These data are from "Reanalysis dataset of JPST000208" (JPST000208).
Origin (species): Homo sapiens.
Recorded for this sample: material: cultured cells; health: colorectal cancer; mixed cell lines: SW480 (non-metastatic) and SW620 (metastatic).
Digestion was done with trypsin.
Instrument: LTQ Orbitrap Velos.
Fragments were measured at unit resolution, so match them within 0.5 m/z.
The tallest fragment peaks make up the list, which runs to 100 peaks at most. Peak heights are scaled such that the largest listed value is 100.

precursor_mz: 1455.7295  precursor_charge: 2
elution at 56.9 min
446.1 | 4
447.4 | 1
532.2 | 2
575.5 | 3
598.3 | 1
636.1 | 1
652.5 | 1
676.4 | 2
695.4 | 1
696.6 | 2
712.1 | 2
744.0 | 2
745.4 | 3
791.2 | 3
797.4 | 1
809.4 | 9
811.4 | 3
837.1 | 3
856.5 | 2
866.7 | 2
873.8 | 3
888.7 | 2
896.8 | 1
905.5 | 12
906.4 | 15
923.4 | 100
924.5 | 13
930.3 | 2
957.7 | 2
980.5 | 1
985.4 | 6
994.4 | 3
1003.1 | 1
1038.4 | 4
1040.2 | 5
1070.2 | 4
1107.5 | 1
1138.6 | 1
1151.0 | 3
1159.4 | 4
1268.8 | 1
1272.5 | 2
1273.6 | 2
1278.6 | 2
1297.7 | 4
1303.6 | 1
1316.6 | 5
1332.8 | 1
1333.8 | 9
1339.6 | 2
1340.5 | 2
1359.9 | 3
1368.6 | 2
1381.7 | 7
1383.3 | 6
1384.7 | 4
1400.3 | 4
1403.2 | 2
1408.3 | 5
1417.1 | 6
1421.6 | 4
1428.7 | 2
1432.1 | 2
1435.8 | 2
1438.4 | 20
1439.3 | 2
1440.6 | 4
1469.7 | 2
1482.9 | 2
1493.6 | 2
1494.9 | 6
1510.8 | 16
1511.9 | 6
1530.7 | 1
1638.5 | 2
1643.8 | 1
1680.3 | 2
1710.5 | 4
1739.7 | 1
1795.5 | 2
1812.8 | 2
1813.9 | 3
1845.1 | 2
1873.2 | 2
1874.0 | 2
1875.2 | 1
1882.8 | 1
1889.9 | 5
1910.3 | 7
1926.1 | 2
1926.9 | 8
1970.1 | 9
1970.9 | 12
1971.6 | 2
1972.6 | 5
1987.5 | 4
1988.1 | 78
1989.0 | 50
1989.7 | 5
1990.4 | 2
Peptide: LNQSQREELGLIEQAYDNPHEALSR, very strong, 99%
PTMs: none
Mass error: +6.1 ppm
Share of listed intensity explained: 56%
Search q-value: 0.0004
From protein: Pre-mRNA-processing-splicing factor 8 (PRPF8, Q6P2Q9)
Position in protein: 856-880
Observed mass: 2909.444 Da
Residues whose order the peaks leave open: L1-E7, G10-I12, A15-Y16, P19-E21, A22-R25
Peak assignments: y4 (446.1); y7 (809.4); b7 (856.5); y8-H2O (905.5); y8-NH3 (906.4); y8 (923.4); y8 isotope (924.5); b8 (985.4); y9 (1038.4); y11 (1272.5); y11 isotope (1273.6); b12 (1381.7); b13 (1510.8); b13 isotope (1511.9); y16 (1812.8); y16 isotope (1813.9); b17 (1988.1); b17 isotope (1989.0)